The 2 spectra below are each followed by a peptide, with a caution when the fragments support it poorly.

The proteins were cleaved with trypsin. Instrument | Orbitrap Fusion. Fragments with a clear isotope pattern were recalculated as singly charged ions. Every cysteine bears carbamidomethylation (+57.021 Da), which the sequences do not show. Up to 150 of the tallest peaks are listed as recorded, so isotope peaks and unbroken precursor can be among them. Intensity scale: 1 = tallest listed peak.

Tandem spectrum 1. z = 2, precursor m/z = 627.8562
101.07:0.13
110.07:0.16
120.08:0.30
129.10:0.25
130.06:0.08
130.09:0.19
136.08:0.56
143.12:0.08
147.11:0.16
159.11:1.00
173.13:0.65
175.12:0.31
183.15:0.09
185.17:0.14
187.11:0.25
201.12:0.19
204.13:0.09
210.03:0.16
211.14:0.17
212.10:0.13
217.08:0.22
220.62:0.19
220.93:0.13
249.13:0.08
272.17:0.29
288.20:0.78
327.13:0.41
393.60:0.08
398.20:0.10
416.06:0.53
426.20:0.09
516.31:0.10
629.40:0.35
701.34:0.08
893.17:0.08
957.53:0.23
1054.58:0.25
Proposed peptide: SLPNDVLIDIR 80%; alternatively other 20%
Peak identities: a2 = 173.13, y1 = 175.12, b2 = 201.12, y2 = 288.20, internal PND = 327.13, internal PNDV = 426.20, y4 = 516.31, y8 = 957.53, y9 = 1054.58

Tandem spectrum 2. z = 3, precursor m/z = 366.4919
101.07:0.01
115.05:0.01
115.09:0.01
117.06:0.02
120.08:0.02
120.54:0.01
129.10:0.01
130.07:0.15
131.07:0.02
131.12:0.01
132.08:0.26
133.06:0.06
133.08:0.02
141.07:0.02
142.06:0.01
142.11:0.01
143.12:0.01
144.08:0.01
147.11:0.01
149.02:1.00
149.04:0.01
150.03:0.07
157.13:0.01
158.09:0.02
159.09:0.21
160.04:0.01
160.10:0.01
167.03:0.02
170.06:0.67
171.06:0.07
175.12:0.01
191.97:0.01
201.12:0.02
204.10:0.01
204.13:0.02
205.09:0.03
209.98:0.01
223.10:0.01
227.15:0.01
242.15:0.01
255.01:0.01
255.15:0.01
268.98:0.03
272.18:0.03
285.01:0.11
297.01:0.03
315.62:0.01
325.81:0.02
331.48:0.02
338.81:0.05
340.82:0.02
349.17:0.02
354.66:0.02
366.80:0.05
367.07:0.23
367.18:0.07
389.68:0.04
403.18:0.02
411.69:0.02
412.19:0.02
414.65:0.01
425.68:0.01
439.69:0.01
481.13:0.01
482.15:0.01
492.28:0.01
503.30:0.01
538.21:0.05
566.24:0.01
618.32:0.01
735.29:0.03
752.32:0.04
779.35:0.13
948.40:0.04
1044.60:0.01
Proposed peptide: unidentified